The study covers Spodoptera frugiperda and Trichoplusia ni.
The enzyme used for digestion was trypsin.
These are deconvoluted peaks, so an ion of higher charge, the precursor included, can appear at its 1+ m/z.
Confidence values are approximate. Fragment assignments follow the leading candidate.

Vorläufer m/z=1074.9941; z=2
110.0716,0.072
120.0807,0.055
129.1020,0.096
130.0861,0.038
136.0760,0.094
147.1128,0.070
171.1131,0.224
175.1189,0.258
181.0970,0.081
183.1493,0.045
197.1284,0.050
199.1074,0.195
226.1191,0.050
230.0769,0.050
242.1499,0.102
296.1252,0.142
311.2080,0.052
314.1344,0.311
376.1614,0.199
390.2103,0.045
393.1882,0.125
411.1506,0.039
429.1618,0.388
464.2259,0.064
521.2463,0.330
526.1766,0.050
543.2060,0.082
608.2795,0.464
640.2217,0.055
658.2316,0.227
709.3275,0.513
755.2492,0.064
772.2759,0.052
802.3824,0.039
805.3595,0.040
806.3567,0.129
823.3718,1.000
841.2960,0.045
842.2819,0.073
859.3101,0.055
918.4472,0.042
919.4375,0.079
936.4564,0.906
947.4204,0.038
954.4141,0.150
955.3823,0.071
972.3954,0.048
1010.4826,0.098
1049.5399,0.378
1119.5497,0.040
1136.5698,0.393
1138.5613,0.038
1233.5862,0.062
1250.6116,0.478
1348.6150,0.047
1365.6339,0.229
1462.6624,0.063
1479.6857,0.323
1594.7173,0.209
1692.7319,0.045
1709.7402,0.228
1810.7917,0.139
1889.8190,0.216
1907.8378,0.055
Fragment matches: 175.1189 y1 | 393.1882 y2 | 464.2259 y3 | 521.2463 y4 | 608.2795 y5 | 709.3275 y6 | 823.3718 y7 | 936.4564 y8 | 1049.5399 y9 | 1136.5698 y10 | 1250.6116 y11 | 1365.6339 y12 | 1479.6857 y13 | 1594.7173 y14 | 1709.7402 y15 | 1810.7917 y16 | 1907.8378 y17 | 954.4141 y17^2 | 242.1499 b3 | 376.1614 y2-17 | 805.3595 y7-18 | 918.4472 y8-18 | 919.4375 y8-17 | 1119.5497 y10-17 | 1233.5862 y11-17 | 1348.6150 y12-17 | 1462.6624 y13-17 | 1889.8190 y17-18 | 171.1131 GL internal | 181.0970 PT-18 internal | 199.1074 PT internal | 230.0769 DN internal | 296.1252 PTD-18 internal | 314.1344 PTD internal | 429.1618 PTDD internal | 543.2060 PTDDN internal | 658.2316 PTDDND internal
Interpretation: AGLPTDDNDNSLLNTSGAW(diox)R
Estimated confidence: fairly high, 90%
Monoisotopic mass: 2147.9720 Da | Mass error: +0.8 ppm | Cleavages seen: 17 of 19 | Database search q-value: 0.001 | Precursor neutral mass: 2147.974 Da | Residues whose order the peaks leave open: A1-L3